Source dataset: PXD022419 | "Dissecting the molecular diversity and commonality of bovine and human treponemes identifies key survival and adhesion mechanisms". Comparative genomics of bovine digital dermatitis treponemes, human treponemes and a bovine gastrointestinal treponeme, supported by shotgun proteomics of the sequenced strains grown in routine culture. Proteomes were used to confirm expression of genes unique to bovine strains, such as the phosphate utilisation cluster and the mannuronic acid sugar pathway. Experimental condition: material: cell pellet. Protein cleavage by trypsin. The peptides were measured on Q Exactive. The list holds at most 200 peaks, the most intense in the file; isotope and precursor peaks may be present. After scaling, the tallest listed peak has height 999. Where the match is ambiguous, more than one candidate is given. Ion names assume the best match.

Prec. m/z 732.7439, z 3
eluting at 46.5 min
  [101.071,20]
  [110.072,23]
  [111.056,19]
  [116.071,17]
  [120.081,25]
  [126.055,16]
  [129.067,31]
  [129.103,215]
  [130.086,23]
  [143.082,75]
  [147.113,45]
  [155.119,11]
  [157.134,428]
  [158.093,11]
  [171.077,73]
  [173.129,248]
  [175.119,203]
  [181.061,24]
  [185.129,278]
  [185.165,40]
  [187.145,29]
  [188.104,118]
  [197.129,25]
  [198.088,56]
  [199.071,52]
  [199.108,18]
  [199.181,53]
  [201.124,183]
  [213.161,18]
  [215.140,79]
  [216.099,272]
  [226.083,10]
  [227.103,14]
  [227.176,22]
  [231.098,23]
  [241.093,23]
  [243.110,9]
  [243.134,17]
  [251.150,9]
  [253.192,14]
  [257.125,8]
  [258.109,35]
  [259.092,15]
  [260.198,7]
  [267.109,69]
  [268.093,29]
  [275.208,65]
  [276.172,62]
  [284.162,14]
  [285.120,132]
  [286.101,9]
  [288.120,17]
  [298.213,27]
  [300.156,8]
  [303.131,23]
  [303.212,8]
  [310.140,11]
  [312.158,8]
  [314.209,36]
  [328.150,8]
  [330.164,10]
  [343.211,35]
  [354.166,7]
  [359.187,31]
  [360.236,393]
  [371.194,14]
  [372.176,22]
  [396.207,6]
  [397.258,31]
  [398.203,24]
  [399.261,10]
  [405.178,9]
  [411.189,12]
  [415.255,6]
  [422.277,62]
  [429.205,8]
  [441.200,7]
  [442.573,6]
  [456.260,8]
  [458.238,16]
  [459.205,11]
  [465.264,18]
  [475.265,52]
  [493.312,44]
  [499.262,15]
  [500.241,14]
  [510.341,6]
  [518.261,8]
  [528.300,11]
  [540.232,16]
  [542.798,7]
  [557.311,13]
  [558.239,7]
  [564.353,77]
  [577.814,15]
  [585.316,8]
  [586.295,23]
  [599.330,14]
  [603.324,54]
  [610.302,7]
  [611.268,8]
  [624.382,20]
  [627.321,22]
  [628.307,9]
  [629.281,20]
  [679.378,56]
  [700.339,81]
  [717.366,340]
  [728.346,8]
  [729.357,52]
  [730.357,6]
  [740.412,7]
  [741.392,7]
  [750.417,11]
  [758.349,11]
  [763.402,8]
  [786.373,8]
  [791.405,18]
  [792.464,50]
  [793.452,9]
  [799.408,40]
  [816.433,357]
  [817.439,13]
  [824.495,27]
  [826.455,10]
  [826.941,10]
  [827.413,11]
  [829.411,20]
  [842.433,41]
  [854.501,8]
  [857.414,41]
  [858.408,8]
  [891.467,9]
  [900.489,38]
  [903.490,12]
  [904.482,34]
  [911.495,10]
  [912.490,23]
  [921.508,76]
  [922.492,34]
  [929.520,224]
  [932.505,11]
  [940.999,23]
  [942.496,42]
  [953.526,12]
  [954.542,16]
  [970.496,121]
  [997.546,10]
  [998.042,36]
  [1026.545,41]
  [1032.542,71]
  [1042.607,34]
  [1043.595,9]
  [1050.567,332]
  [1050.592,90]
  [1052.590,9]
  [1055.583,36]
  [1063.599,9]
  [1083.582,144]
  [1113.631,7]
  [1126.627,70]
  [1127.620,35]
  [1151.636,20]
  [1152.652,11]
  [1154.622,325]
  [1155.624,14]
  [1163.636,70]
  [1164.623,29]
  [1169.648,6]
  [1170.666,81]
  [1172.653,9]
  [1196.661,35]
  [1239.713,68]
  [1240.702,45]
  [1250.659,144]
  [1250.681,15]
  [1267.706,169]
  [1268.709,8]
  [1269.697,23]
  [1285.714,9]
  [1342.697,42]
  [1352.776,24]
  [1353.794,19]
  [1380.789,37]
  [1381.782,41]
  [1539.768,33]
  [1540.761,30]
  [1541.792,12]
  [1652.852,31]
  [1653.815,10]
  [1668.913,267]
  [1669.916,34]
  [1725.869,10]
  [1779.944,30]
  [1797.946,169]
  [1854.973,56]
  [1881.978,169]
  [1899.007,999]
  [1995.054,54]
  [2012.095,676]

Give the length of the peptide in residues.
Residue count: 21.

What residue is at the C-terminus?
Arginine, symbol R.

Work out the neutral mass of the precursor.
2195.210 Da [(m/z − 1.00728) × 3].

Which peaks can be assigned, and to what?
101.071 is imm. Q, 129.067 is int. GA, 157.134 is a(2), 158.093 is y(1)-NH3, 175.119 is y(1), 185.129 is b(2), 185.165 is int. LV-CO, 187.145 is int. IT-CO, 197.129 is int. IT-H2O, 199.181 is int. LI-CO, 213.161 is int. LV, 215.140 is int. IT, 227.176 is int. LI, 231.098 is int. TE, 243.110 is int. NQ, 288.120 is int. TEG, 298.213 is b(3), 300.156 is int. EGL, 303.212 is y(2), 343.211 is y(3)-NH3, 359.187 is y(6)²⁺, 360.236 is y(3), 399.261 is b(4), 456.260 is y(8)-H2O²⁺, 458.238 is y(4)-NH3, 465.264 is y(8)²⁺, 475.265 is y(4), 528.300 is b(5), 577.814 is b(12)²⁺, 586.295 is y(5)-NH3, 603.324 is y(5), 700.339 is y(6)-NH3, 717.366 is y(6), 741.392 is y(14)-NH3²⁺, 799.408 is y(7)-NH3, 816.433 is y(7), 817.439 is y(7) 13C, 826.455 is y(16)-NH3²⁺, 912.490 is y(8)-NH3, 929.520 is y(8), 940.999 is y(18)-H2O²⁺, 997.546 is y(19)-H2O²⁺, 998.042 is y(19)-NH3²⁺, 1042.607 is y(9), 1055.583 is a(11), 1083.582 is b(11), 1113.631 is y(10), 1126.627 is a(12), 1127.620 is a(12) 13C, 1154.622 is b(12), 1155.624 is b(12) 13C, 1170.666 is y(11), 1239.713 is a(13), 1250.681 is b(13)-NH3, 1267.706 is b(13), 1268.709 is b(13) 13C, 1380.789 is b(14), 1381.782 is b(14) 13C, 1668.913 is y(16), 1669.916 is y(16) 13C, 1779.944 is y(17)-H2O, 1797.946 is y(17), 1881.978 is y(18)-NH3, 1899.007 is y(18), 1995.054 is y(19)-NH3, 2012.095 is y(19)

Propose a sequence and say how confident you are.
ALITEGLRGDGAILVNQDGKR
Confidence: 0.99
Another precursor seems to contribute: TVLTPETVNLHLK, 2+, precursor 732.93. Ions: 147.113 is y(1), 201.124 is b(2), 260.198 is y(2), 314.209 is b(3), 397.258 is y(3), 415.255 is b(4), 510.341 is y(4), 624.382 is y(5), 1050.592 is y(9)